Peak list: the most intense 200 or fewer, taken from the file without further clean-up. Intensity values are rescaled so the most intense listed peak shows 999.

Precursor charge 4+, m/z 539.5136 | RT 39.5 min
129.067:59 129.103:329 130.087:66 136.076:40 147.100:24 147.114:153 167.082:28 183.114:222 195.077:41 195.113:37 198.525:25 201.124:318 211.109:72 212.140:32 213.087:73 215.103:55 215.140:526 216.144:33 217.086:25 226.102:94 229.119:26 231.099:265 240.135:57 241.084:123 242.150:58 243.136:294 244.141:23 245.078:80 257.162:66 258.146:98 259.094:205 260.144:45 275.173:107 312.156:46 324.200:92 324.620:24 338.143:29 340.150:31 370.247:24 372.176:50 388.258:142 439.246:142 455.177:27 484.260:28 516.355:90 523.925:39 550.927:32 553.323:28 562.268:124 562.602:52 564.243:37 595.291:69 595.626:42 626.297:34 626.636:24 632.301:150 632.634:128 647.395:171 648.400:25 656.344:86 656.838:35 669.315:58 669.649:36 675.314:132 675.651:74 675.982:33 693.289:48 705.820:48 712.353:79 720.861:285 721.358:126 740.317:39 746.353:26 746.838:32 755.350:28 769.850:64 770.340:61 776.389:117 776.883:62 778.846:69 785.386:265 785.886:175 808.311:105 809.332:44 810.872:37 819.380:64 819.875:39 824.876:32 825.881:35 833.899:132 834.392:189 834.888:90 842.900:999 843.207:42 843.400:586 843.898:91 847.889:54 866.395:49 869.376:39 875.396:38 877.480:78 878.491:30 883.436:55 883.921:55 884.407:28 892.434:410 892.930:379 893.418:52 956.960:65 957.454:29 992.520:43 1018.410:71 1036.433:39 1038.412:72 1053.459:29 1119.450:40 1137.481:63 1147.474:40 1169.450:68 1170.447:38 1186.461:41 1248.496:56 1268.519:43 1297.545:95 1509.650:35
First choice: IEEVDEERYDTEMKLQK 0.99
Modified residues: none
Molecular formula: C91H147N23O35S
Error: +4.7 ppm
Intensity explained: 71%
Backbone bonds with an ion: 13 of 16
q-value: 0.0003
Protein's organism: Pogona vitticeps
Ions assigned: 842.900 (y(13)++), 843.400 (y(13)++ M+1), 215.140 (a(2)+), 892.434 (y(14)++), 892.930 (y(14)++ M+1), 129.103 (y(1)-H2O+), 201.124 (int(EV-CO)), 243.136 (b(2)+), 720.861 (y(11)++), 231.099 (int(TE)), 785.386 (y(12)++), 259.094 (int(EE)), 834.392 (y(13)-NH3++), 785.886 (y(12)++ M+1), 647.395 (y(5)+), 147.114 (y(1)+), 439.246 (y(7)++), 388.258 (y(3)+), 833.899 (y(13)-H2O++), 721.358 (y(11)++ M+1), 562.268 (y(13)+++), 241.084 (int(EE-H2O)), 776.389 (y(12)-H2O++), 275.173 (y(2)+), 258.146 (y(2)-NH3+), 324.200 (y(5)++), 843.898 (y(13)++ M+2), 516.355 (y(4)+), 834.888 (y(13)-NH3++ M+1), 656.344 (y(10)++), 245.078 (int(DE)), 712.353 (y(11)-NH3++), 877.480 (y(7)+), 213.087 (int(TE-H2O)), 211.109 (int(EV-H2O)), 595.291 (y(14)+++), 130.087 (y(1)-NH3+), 257.162 (y(2)-H2O+), 956.960 (y(15)++), 242.150 (int(LQ)), 215.103 (int(VD)), 883.921 (y(14)-NH3++), 883.436 (y(14)-H2O++), 562.602 (y(13)+++ M+1), 372.176 (b(3)+), 260.144 (int(MK)), 992.520 (y(8)+), 595.626 (y(14)+++ M+1), 136.076 (Imm-Y), 523.925 (y(12)+++), 875.396 (b(14)-H2O++), 564.243 (int(ERYD)), 216.144 (a(2)+ M+1), 957.454 (y(15)++ M+1), 229.119 (int(EV)), 648.400 (y(5)+ M+1), 370.247 (y(3)-H2O+), 244.141 (b(2)+ M+1)

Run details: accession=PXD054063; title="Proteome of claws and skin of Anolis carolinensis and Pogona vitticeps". Organisms in this study: Anolis carolinensis and Pogona vitticeps. The study tests whether genes linked to claws (hair keratin homologs and epidermal differentiation complex genes EDYM1 and EDCCs) are expressed as proteins in lizard claws. Claws or claw-bearing toes and skin of the green anole and bearded dragon were compared by shotgun proteomics. The sample: material: back skin. Digestion: trypsin. Precursors were fragmented using HCD; instrument: Orbitrap Exploris 480.